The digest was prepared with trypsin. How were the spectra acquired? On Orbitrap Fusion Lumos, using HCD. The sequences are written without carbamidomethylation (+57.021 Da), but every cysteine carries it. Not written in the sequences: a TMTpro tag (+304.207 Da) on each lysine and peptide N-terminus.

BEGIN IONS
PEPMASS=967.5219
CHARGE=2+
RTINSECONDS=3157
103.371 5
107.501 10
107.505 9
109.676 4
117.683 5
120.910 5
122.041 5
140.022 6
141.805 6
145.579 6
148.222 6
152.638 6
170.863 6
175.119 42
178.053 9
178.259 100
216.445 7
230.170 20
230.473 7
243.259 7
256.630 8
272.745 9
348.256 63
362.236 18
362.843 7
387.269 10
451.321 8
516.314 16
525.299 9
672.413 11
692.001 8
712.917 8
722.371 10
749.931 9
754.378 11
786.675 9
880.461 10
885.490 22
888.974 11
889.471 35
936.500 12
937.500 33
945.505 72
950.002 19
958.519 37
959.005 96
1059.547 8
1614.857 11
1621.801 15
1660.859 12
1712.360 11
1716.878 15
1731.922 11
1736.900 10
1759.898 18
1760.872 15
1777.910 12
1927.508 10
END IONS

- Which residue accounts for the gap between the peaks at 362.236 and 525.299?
  It works out to 163.063, which fits tyrosine (Y) (residue mass 163.063).

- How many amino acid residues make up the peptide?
  Its length is 14 residues.

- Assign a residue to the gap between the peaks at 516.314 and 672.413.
  They sit 156.099 apart, and that matches arginine (R) (residue mass 156.101).

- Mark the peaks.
  175.119: y1
362.236: b1
387.269: y3
516.314: y4
525.299: b2
672.413: y5
880.461: b13++
958.519: parent-H2O++
959.005: parent-NH3++
1660.859: b12

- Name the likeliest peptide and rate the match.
  * GYSFTTTAEREIVR	0.99